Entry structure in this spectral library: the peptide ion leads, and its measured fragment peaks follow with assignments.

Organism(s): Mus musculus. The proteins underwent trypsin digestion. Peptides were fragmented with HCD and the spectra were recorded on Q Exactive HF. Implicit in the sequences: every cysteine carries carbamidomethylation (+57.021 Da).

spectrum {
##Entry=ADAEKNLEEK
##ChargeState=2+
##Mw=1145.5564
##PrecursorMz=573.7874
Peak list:
129.103, 100 [y1-H2O]
130.087, 34 [y1-NH3]
141.066, 27
147.113, 43 [y1]
158.093, 9
159.077, 22 [a2]
173.092, 12
175.119, 21
183.113, 21
186.088, 8
187.072, 35 [b2]
200.140, 16
201.087, 12
201.124, 77
211.108, 8
218.150, 25
228.135, 20
229.119, 37
240.135, 22
258.109, 15 [b3]
258.145, 40 [y2-H2O]
276.156, 17 [y2]
311.172, 13 [int. AEK-H2O]
328.198, 11
329.182, 26 [int. AEK]
346.184, 9
346.208, 9
357.177, 34 [int. NLE]
387.188, 17 [y3-H2O]
428.214, 11
459.293, 10
476.247, 10
518.283, 11 [y4]
546.264, 13
632.326, 25 [y5]
675.307, 9
760.422, 24 [y6]
804.341, 10
889.463, 8 [y7]
905.434, 10
}
Estimated confidence: confident, 99%

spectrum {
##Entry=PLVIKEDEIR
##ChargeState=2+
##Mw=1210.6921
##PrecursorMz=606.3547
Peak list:
110.072, 17
119.082, 10
120.081, 20
129.103, 37
130.087, 5
133.043, 5
136.076, 10
143.118, 4
147.113, 6
158.093, 5 [y1-NH3]
173.129, 12
175.119, 32 [y1]
183.150, 87 [a2]
185.165, 24 [int. LV-CO]
197.129, 4
201.124, 7
211.144, 100 [b2]
213.160, 7 [int. LV]
215.139, 4
232.112, 4
235.119, 4
240.135, 6
242.187, 5 [int. IK]
262.086, 4
271.177, 4 [y2-NH3]
288.203, 39 [y2]
307.144, 10
310.213, 38 [b3]
395.208, 5 [y6^2]
399.236, 4 [y3-H2O]
417.246, 26 [y3]
445.220, 5
532.274, 16 [y4]
643.304, 5 [y5-H2O]
661.317, 29 [y5]
772.384, 4 [y6-NH3]
789.411, 59 [y6]
902.496, 65 [y7]
1001.565, 42 [y8]
1114.651, 9 [y9]
}
Estimated confidence: confident, 99%

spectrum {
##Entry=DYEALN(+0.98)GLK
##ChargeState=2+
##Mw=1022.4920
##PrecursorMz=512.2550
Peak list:
110.072, 15
119.049, 5
120.081, 22
129.066, 5
129.103, 47 [y1-H2O]
130.087, 17 [y1-NH3]
136.076, 78 [imm Y]
143.118, 8
146.060, 5
147.113, 20 [y1]
158.093, 6
175.119, 18
187.144, 100
188.071, 5
203.118, 8
206.081, 4
215.139, 23
233.093, 9
235.144, 15
240.135, 9
245.125, 4
249.160, 5
251.103, 68 [a2]
257.161, 7
258.145, 15
267.117, 8
279.097, 6 [b2]
286.139, 4 [int. LN(+0.98)G]
303.309, 5
317.219, 19 [y3]
388.256, 5
432.245, 22 [y4]
545.330, 4 [y5]
546.300, 27
616.368, 6 [y6]
645.369, 18
646.373, 22
745.409, 7 [y7]
808.433, 19
809.435, 47
}
Estimated confidence: confident, 99%

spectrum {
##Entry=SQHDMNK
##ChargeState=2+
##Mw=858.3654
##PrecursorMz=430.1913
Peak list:
110.072, 34 [imm H]
129.103, 100 [y1-H2O]
130.087, 42 [y1-NH3]
147.113, 30 [y1]
149.045, 8
175.119, 16
181.061, 9
197.104, 6
216.098, 6 [b2]
226.119, 16
240.135, 7
253.093, 32
258.145, 10
261.156, 8 [y2]
342.019, 9
359.029, 8
360.029, 21
364.126, 8
366.124, 11
383.214, 6
384.134, 7 [int. HDM]
392.196, 10 [y3]
415.136, 7
443.237, 6
459.304, 6
468.185, 11 [b4]
471.232, 32
498.177, 6 [int. HDMN]
499.160, 6
507.224, 11 [y4]
529.237, 7
556.321, 8
584.316, 15
600.275, 10
644.284, 13 [y5]
673.364, 7
674.367, 16
685.365, 19
713.359, 16
730.436, 6
}
Estimated confidence: confident, 99%

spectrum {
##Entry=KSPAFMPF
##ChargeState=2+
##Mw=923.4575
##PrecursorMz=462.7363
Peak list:
110.072, 6
120.081, 29 [imm F]
129.103, 18
130.087, 3
136.076, 3
141.102, 11 [int. PA-CO]
148.112, 3
157.097, 3 [int. SP-CO]
166.087, 3 [y1]
169.097, 29 [int. PA]
175.119, 4
185.093, 4 [int. SP]
186.124, 3
191.118, 4
198.124, 3 [b2-H2O]
215.122, 3
216.135, 3 [b2]
217.134, 3
235.108, 3
256.129, 8 [int. SPA]
263.139, 100 [y2]
316.166, 52 [int. PAF]
333.193, 3
371.208, 4
375.203, 7
385.188, 3
394.181, 4 [y3]
403.198, 8 [int. SPAF]
413.183, 3
419.212, 12
447.206, 17 [int. PAFM]
458.240, 3
474.305, 4
513.284, 4 [b5-H2O]
514.267, 3 [b5-NH3]
531.294, 9 [b5]
586.335, 4
616.326, 3
644.324, 3 [b6-H2O]
662.334, 4 [b6]
}
Estimated confidence: confident, 98%